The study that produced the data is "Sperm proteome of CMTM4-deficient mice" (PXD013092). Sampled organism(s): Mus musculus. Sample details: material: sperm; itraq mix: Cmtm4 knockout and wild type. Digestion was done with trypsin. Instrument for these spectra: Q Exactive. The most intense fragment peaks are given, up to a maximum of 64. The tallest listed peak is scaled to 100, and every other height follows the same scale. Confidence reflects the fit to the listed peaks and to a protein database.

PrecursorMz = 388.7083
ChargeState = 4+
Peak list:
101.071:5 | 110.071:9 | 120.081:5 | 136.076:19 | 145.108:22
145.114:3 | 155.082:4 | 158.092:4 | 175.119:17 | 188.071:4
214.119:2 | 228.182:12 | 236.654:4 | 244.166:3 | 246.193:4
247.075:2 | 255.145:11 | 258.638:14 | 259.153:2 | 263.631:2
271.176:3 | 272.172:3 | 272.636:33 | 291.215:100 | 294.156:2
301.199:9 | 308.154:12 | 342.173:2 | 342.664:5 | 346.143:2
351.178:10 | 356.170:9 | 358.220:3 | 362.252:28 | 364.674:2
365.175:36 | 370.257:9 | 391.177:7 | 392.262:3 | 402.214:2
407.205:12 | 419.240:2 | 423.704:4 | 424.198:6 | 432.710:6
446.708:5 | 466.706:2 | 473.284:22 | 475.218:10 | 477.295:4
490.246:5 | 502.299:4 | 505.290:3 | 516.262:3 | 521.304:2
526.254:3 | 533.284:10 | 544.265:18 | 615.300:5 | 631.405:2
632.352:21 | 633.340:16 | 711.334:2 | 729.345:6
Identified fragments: y1 +K[+144.1021] at 291.215, y2 +A at 362.252, b2 +[+144.1021]-FN[+0.9840] at 407.205, b3 +H at 544.265, b3^2+ at 272.636, b4 +A at 615.300, b4^2+ at 308.154, b5 +N at 729.345, b5^2+ at 365.175, b6^2+ +Y at 446.708, b7^2+ +G at 475.218, y3-17 at 473.284, b3-18 at 526.254, b3-18^2+ at 263.631, b5-18 at 711.334, b5-18^2+ at 356.170, b7-17^2+ at 466.706, Q immonium at 101.071, H immonium at 110.071, F immonium at 120.081, Y immonium at 136.076, intact tag at 145.108
What it could be:
- [+144.1021]-FN[+0.9840]HANYGLQAK[+144.1021] (0.98)
Error: -2.8 ppm
Intensity explained: 60%
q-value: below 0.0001
Source protein: Flavin-containing monooxygenase (Gm4846, B2RWH8)